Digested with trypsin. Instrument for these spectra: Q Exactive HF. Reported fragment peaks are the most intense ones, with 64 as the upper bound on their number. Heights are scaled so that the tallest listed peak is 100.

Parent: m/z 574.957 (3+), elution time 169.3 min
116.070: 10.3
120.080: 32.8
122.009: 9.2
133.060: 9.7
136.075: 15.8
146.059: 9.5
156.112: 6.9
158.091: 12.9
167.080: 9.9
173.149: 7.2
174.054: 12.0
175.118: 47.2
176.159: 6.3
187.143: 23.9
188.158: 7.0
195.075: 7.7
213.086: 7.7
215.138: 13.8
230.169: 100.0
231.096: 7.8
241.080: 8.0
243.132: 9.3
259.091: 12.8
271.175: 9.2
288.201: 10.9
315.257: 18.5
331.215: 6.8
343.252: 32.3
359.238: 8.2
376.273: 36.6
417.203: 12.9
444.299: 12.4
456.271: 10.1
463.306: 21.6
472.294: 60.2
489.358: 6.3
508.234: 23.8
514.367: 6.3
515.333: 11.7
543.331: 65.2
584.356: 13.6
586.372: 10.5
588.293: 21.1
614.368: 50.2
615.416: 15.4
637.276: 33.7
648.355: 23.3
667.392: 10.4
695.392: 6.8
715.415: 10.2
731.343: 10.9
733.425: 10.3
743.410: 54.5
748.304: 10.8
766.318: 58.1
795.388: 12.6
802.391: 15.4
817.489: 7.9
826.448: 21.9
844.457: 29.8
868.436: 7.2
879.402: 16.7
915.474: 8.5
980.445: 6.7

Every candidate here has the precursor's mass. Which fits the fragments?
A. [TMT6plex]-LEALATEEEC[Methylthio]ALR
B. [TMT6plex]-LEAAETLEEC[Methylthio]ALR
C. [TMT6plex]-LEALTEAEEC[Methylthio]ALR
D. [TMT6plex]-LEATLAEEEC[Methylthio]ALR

Pick B, [TMT6plex]-LEAAETLEEC[Methylthio]ALR.

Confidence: 99%
Peak labels: 158.091 y1-NH3; 175.118 y1; 187.143 TL-CO internal; 213.086 ET-H2O internal; 215.138 TL internal; 230.169 whole tag; 231.096 ET internal; 241.080 EE-H2O internal; 243.132 LE internal; 259.091 EE internal; 271.175 y2-NH3; 288.201 y2; 315.257 a1; 343.252 b1; 359.238 y3; 444.299 a2; 472.294 b2; 508.234 y4; 515.333 a3; 543.331 b3; 586.372 a4; 614.368 b4; 637.276 y5; 715.415 a5; 743.410 b5; 748.304 y6-H2O; 766.318 y6; 826.448 b6-H2O; 844.457 b6; 879.402 y7; 980.445 y8